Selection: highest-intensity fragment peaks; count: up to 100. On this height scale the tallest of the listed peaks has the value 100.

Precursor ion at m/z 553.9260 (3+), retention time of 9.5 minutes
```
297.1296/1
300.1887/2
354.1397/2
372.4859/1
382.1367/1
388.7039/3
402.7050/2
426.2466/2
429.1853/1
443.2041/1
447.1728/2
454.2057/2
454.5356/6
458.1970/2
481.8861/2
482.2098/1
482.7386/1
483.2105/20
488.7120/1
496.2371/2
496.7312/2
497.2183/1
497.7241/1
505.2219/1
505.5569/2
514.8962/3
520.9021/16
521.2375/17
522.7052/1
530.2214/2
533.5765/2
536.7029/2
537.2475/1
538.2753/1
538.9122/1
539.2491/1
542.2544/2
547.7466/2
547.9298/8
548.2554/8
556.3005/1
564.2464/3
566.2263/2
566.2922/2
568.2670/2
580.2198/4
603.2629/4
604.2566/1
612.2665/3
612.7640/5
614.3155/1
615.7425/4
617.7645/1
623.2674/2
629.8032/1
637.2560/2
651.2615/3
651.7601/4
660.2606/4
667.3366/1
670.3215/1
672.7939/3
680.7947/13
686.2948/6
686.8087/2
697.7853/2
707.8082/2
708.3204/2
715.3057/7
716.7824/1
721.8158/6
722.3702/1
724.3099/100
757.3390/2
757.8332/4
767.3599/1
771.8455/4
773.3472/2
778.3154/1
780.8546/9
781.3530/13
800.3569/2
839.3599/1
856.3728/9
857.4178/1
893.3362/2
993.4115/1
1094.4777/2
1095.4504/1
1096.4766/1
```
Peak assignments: 300.19 = b(3); 354.14 = internal SHE; 382.14 = internal DEH; 402.71 = b(7)++; 426.25 = y(4); 483.21 = y(13)+++; 488.71 = y(9)-NH3++; 497.22 = y(9)++; 497.72 = y(9)++ isotope; 520.90 = y(14)+++; 521.24 = y(14)+++ isotope; 547.75 = y(10)++; 547.93 = p-H2O+++; 548.26 = p-NH3+++; 566.29 = b(5); 603.26 = y(11)-H2O++; 612.27 = y(11)++; 612.76 = y(11)++ isotope; 617.76 = b(11)++; 667.34 = b(6); 670.32 = y(6); 680.79 = y(12)++; 686.29 = b(12)++; 715.31 = y(13)-H2O++; 721.82 = b(13)++; 724.31 = y(13)++; 757.34 = b(14)++; 771.85 = y(14)-H2O++; 780.85 = y(14)++; 781.35 = y(7)-H2O; 839.36 = y(8)-NH3; 856.37 = y(8); 1094.48 = y(10)
Assignment: VISHETHGEDEHAAK (near certain, 99%)
Modifications: none
Bonds covered: 12 of 14
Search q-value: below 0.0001
Residues the ladder does not order: G8-E9, D10-E11

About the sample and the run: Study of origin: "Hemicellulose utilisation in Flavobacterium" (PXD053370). Species of origin: Flavobacterium sp. F52. Sample conditions: strain: DSM2064 (UW101); material: whole cells; medium: minimal A medium with xyloglucan. Digestion protease: trypsin. Run on Orbitrap Fusion.